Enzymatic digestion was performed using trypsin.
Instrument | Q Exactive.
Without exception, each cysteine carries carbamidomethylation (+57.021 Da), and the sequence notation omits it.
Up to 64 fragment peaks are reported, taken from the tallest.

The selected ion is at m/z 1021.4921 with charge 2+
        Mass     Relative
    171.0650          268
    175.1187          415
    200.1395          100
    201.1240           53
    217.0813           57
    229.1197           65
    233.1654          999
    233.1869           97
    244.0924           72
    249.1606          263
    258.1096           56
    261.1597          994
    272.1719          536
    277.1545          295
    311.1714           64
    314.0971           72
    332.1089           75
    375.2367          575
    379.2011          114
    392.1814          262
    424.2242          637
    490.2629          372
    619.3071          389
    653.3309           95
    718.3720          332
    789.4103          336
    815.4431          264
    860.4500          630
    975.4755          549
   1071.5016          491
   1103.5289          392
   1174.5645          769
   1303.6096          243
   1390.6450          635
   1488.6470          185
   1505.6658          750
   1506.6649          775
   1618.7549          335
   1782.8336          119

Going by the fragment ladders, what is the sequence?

A precursor at m/z 1021.4921 with charge 2+ means a neutral mass of 2040.970 Da.

In the y series, reading runs from the C-terminus and begins at water plus a proton (19.018):
y1 175.1187: +156.1009 = R
y3 375.2367: +200.1180 = a gap (could be L/I + S, or T + V, in either order)
y4 490.2629: +115.0262 = D
y5 619.3071: +129.0442 = E
y6 718.3720: +99.0649 = V
y7 789.4103: +71.0383 = A
y8 860.4500: +71.0397 = A
y9 975.4755: +115.0255 = D
y10 1103.5289: +128.0534 = Q
y11 1174.5645: +71.0356 = A
y12 1303.6096: +129.0451 = E
y13 1390.6450: +87.0354 = S
y14 1505.6658: +115.0208 = D
y15 1618.7549: +113.0891 = L/I
Subtracting the last y ion from MH+: 423.22 = an unassigned stretch

b-ion series, N-terminus onward, starting at 1.007 (a proton):
b2 261.1597: +260.1524 = a gap (could be F + L/I, in either order)
b3 424.2242: +163.0645 = Y

Sequence with mass gaps: <gap 260.1524>YLDSEAQDAAVED<gap 200.1180>R. Leu and Ile weigh the same, so both are written L.

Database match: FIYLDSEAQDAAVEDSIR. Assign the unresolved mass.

260.1524 = FI (calculated 260.152)
200.1180 = SI (calculated 200.116)
Whole peptide: calculated 2040.964 Da, measured 2040.970.

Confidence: 0.99
Ions assigned: y1 = 175.1187 | internal SI = 201.1240 | internal SE = 217.0813 | internal LD = 229.1197 | a2 = 233.1654 | internal QD = 244.0924 | internal IY-28 = 249.1606 | internal DAA = 258.1096 | b2 = 261.1597 | internal IY = 277.1545 | internal DSE-18 = 314.0971 | internal DSE = 332.1089 | y3 = 375.2367 | internal YLD = 392.1814 | b3 = 424.2242 | y4 = 490.2629 | y5 = 619.3071 | y6 = 718.3720 | y7 = 789.4103 | y8 = 860.4500 | y9 = 975.4755 | y10 = 1103.5289 | y11 = 1174.5645 | y12 = 1303.6096 | y13 = 1390.6450 | y14-17 = 1488.6470 | y14 = 1505.6658 | y14 isotope = 1506.6649 | y15 = 1618.7549